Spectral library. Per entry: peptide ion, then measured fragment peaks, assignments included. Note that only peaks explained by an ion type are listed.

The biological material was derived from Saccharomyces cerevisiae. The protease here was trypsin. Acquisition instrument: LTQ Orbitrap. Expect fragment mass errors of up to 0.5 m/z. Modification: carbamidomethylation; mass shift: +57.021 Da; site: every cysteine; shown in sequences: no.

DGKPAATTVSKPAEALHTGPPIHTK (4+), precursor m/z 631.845
m/z 540.24 (I=30) <b6>
m/z 559.29 (I=115) <b17+++>
m/z 592.86 (I=83) <b18+++>
m/z 595.54 (I=83) <y5>
m/z 735.13 (I=215) <y14++>
m/z 736.41 (I=684) <y22-H2O+++>
m/z 742.48 (I=999) <b8>
m/z 841.45 (I=25) <b9>
m/z 850.49 (I=73) <y8>
m/z 851.50 (I=30) <y8 isotope>
m/z 928.48 (I=34) <b10>
Chance of being right: 0.99

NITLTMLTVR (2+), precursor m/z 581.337
m/z 200.22 (I=111) <a2>
m/z 228.16 (I=115) <b2>
m/z 274.31 (I=56) <y2>
m/z 329.31 (I=57) <b3>
m/z 375.23 (I=223) <y3>
m/z 488.32 (I=130) <y4>
m/z 525.57 (I=88) <b5-H2O>
m/z 543.34 (I=62) <b5>
m/z 572.28 (I=885) <p-H2O++>
m/z 619.58 (I=153) <y5>
m/z 674.42 (I=73) <b6>
m/z 720.67 (I=190) <y6>
m/z 833.63 (I=163) <y7>
m/z 916.63 (I=123) <y8-H2O>
m/z 934.73 (I=999) <y8>
m/z 969.67 (I=37) <b9-H2O>
Chance of being right: 0.99